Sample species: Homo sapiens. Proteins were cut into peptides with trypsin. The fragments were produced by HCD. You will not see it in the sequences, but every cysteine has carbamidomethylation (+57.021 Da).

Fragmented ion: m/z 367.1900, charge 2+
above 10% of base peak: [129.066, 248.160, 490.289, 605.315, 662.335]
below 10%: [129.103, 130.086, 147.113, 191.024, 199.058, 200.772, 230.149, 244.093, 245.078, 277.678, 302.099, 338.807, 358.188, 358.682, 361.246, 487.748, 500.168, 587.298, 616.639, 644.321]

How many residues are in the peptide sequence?
7 residues long.

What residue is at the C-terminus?
K, lysine.

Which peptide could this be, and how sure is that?
AGDELTK
Chance of being right: 99%

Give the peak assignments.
{"y1": 147.113, "y2": 248.160, "y3": 361.246, "y4": 490.289, "y5": 605.315, "y6": 662.335, "b2": 129.066, "b3": 244.093, "y1-18": 129.103, "y1-17": 130.086, "y2-18": 230.149, "y5-18": 587.298, "y6-18": 644.321, "prec-18^2+": 358.188, "internal-DE": 245.078, "internal-GDE": 302.099}